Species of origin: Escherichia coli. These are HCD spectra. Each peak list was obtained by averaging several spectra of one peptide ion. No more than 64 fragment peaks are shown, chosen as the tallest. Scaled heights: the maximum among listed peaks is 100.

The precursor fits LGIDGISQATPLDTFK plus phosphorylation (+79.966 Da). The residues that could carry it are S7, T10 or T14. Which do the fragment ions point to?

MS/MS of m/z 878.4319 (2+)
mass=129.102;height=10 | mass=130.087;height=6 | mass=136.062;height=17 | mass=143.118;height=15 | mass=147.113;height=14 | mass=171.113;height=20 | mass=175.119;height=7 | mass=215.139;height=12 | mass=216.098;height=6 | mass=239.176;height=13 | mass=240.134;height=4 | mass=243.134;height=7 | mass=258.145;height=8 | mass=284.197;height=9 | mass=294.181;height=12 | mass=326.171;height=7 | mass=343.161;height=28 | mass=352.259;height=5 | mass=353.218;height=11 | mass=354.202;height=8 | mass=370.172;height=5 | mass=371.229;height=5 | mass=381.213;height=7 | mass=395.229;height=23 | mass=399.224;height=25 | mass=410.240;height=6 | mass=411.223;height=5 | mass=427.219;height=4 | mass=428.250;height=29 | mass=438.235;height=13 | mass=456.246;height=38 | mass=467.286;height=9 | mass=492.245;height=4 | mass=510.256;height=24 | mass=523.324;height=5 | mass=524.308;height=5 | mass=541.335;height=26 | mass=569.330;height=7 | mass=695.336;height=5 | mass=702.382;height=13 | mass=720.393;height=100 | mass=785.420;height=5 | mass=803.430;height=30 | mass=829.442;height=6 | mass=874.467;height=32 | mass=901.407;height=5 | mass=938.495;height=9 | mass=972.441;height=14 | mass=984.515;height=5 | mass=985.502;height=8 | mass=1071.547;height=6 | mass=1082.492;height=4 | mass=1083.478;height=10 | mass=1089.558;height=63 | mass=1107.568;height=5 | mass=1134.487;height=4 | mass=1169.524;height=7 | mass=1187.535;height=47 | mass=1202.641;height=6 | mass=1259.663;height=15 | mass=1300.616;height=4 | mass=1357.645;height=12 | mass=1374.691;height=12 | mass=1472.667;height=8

The site is T10: LGIDGISQAT(ph)PLDTFK. Supporting ion data: y7 at 901.407 and y8 at 972.441. Fit: T10, not S7. With the modification on T10 there is a fit to y3 at 395.229, y4 at 510.256 and y6 at 720.393; with it on T14 there is not.

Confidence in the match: very high, 99%
Identified fragments:
ion	m/z
y1	147.113
y2	294.181
y3	395.229
y4	510.256
y6	720.393
y7	901.407
y8	972.441
y10	1187.535
y11	1300.616
y12	1357.645
y13	1472.667
b2	171.113
b3	284.197
b4	399.224
b5	456.246
b6	569.330
y1-H2O	129.102
y1-NH3	130.087
y4-H2O	492.245
y6-H2O	702.382
y7-H3PO4	803.430
y8-H3PO4	874.467
y9-H2O	1082.492
y9-NH3	1083.478
y10-H3PO4	1089.558
y10-H2O	1169.524
y11-H3PO4	1202.641
y12-H3PO4	1259.663
y13-H3PO4	1374.691
b4-H2O	381.213
b5-H2O	438.235
b10-H3PO4	938.495
a2	143.118
a4	371.229
a5	428.250
a6	541.335
precursor-H3PO4 2+	829.442
SQ internal	216.098
GIS-H2O internal	240.134
GIS internal	258.145
PLD internal	326.171
GIDG internal	343.161
PLDT internal	427.219